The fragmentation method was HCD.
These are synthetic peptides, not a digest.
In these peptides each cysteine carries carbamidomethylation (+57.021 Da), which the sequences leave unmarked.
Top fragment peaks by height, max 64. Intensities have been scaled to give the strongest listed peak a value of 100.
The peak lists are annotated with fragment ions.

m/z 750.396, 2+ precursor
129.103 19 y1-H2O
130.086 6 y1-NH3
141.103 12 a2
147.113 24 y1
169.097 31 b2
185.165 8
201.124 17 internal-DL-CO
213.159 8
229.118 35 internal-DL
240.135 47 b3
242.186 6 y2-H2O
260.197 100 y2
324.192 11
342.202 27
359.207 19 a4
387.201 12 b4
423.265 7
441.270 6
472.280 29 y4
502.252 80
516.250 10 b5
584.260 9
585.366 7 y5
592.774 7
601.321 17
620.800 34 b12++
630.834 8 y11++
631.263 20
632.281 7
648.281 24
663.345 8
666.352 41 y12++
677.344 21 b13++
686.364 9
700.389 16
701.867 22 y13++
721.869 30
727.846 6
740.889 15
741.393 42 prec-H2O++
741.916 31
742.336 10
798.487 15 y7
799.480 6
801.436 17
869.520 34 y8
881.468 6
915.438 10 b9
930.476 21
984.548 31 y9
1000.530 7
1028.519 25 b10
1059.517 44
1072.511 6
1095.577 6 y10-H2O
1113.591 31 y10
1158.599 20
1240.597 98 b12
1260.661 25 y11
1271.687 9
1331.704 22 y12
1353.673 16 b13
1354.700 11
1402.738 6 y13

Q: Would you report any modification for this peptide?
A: Negative.

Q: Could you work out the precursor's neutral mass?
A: Mass (neutral) 1498.777 Da, computed as (m/z − 1.00728) × 2.

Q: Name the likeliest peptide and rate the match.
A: PAAFEDAGRLPDLK [0.99]

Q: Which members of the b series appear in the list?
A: b2, b3, b4, b5, b9, b10, b12 and b13.

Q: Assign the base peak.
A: m/z 260.197, ion y2, the last 2 residues (LK), charge 1+.